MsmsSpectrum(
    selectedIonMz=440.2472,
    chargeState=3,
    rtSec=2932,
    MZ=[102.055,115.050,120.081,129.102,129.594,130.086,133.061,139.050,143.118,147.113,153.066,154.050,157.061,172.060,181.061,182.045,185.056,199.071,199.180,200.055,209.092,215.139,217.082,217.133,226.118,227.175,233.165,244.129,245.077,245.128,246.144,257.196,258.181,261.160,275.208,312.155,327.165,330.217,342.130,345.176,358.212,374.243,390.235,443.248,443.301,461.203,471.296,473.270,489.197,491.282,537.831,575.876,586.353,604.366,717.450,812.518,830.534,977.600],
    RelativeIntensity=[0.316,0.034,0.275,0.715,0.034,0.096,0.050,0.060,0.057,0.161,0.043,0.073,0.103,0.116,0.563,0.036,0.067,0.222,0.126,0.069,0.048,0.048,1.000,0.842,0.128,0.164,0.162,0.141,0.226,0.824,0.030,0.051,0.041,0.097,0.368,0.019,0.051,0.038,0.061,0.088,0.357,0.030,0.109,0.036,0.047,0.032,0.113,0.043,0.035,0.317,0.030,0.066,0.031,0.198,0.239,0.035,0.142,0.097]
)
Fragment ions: 147.113 -> y1, 275.208 -> y2, 390.235 -> y3, 491.282 -> y4, 246.144 -> y4 2+, 604.366 -> y5, 717.450 -> y6, 830.534 -> y7, 977.600 -> y8, 537.831 -> y9 2+, 245.077 -> b2, 342.130 -> b3, 489.197 -> b4, 129.102 -> y1-H2O, 130.086 -> y1-NH3, 257.196 -> y2-H2O, 258.181 -> y2-NH3, 129.594 -> y2-NH3 2+, 473.270 -> y4-H2O, 586.353 -> y5-H2O, 812.518 -> y7-H2O, 217.082 -> a2, 461.203 -> a4, 327.165 -> int TDK-H2O, 345.176 -> int TDK, 358.212 -> int PFI, 374.243 -> int FIL, 443.248 -> int LITD, 471.296 -> int PFIL, 102.055 -> immonium E, 120.081 -> immonium F
Best hit: DEPFILITDKK (confidence 99%)
Molecular formula: C61H99N13O19
Calculated mass: 1317.7180 Da
Mass error: +1.3 ppm
Explained intensity: 56%
Bonds covered: 9 of 10
Neutral mass: 1317.720 Da

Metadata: Sample origin: Synechococcus elongatus PCC 7942 = FACHB-805. Recorded for this sample: strain: PCC 7942; material: isolated thylakoid membranes; genotype: wild type; medium: BG11; treatment: growth light (40 µmol photons m-2 s-1); time: 14 days. Protease for the digest: trypsin. The measurements were made on Q Exactive.